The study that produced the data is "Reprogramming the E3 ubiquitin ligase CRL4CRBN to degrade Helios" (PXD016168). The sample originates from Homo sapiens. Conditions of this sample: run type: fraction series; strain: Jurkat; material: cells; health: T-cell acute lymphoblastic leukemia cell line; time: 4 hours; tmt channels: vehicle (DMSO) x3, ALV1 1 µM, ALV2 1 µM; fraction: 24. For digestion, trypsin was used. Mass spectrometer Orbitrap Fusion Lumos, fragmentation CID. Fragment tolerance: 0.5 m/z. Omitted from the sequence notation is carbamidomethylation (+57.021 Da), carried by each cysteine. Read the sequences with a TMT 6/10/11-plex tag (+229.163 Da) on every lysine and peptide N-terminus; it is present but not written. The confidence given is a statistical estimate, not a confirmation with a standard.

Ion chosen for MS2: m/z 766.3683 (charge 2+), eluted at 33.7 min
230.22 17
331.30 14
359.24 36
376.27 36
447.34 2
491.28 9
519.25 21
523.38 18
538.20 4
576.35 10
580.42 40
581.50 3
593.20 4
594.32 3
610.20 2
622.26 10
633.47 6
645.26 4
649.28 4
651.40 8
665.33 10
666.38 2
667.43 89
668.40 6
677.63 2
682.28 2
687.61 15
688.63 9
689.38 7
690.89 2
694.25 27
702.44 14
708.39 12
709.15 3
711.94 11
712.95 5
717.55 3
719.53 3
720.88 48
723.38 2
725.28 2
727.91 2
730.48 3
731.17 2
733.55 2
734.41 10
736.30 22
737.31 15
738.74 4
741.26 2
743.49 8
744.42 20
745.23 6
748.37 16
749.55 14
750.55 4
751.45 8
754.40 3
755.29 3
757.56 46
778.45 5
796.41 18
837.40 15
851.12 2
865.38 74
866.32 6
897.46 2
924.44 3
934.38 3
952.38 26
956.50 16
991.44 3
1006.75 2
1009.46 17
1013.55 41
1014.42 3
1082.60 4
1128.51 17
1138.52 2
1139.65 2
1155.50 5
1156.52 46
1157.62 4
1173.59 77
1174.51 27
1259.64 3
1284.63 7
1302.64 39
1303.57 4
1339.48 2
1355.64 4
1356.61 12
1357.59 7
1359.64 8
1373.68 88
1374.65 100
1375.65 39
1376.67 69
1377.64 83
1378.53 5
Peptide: ECGCESGFK, firm, 99%
Modifications: only the fixed ones | Chemical formula: C58[13C]8H104N14[15N]2O21S2 | Monoisotopic mass: 1530.7212 Da | Precursor error: +0.5 ppm | From protein: Ankyrin repeat domain-containing protein 11 (ANKRD11, Q6UB99) | Precursor neutral mass: 1530.722 Da
Peak identities: {"a1": 331.30, "b1": 359.24, "y1": 376.27, "a2": 491.28, "b2": 519.25, "y2": 523.38, "b3": 576.35, "y3": 580.42, "y3 isotope": 581.50, "y4": 667.43, "y4 isotope": 668.40, "b4": 736.30, "precursor-H2O^2+": 757.56, "y5-H2O": 778.45, "y5": 796.41, "a5": 837.40, "b5": 865.38, "b5 isotope": 866.32, "a6": 924.44, "b6-H2O": 934.38, "b6": 952.38, "y6": 956.50, "b7-H2O": 991.44, "b7": 1009.46, "y7": 1013.55, "y7 isotope": 1014.42, "a8": 1128.51, "b8-H2O": 1138.52, "y8-H2O": 1155.50, "b8": 1156.52, "b8 isotope": 1157.62, "y8": 1173.59, "y8 isotope": 1174.51}